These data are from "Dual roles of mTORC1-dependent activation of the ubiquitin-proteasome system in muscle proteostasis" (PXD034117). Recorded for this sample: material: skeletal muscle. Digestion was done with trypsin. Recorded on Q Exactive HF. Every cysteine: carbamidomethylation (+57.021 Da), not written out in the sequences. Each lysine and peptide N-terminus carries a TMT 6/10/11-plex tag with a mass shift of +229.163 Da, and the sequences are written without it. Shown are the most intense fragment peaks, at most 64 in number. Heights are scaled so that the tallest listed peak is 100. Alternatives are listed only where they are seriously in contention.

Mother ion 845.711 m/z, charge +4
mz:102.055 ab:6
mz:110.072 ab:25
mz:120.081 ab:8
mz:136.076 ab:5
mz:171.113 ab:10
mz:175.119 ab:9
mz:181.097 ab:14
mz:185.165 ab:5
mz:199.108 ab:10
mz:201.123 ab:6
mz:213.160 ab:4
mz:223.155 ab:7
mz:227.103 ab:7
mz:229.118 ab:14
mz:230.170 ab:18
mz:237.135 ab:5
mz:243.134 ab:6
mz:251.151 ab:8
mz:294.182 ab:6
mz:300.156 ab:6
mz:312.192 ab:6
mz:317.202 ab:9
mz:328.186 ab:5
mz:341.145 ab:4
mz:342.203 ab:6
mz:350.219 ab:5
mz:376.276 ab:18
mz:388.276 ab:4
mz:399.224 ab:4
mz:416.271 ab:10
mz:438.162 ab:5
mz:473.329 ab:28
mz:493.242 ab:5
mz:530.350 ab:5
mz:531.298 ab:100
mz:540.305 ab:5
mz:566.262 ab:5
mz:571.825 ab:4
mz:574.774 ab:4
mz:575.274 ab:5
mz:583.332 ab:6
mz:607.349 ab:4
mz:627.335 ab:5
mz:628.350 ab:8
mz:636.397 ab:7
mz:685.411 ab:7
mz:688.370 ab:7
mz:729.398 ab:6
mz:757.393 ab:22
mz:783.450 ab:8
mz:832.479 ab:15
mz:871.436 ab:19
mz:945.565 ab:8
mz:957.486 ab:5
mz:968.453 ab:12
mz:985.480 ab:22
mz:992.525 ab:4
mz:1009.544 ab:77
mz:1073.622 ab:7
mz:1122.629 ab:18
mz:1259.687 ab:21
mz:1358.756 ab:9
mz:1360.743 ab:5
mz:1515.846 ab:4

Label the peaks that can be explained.
immonium E 102.055; immonium H 110.072; int AV 171.113; y1 175.119; int PT-H2O 181.097; int LV-CO 185.165; int PT 199.108; int TV 201.123; int LV 213.160; int HL-CO 223.155; int PE 227.103; int VE 229.118; cleaved tag 230.170; int VH 237.135; int LE 243.134; int HL 251.151; int PTL-H2O 294.182; int LEG 300.156; int PTL 312.192; b1 317.202; int VEV 328.186; int PEN 341.145; int LVE 342.203; int VHL 350.219; a2 388.276; int VLEG 399.224; b2 416.271; b3 531.298; int PTLVE 540.305; y5 583.332; b4 628.350; a5 729.398; b5 757.393; y7 783.450; b6 871.436; a7 957.486; b7-NH3 968.453; b7 985.480; y9-NH3 992.525; y9 1009.544; y10 1122.629; y11 1259.687; y12 1358.756

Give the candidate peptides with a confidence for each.
SVDPENNPTLVEVLEGVVHLPETVHTAVR (confidence 99%)

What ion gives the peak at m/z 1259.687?
For m/z 1259.687, the assignment is y11: the last 11 residues (HLPETVHTAVR), charge 1+.

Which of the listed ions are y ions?
y1, y5, y7, y9, y10, y11 and y12.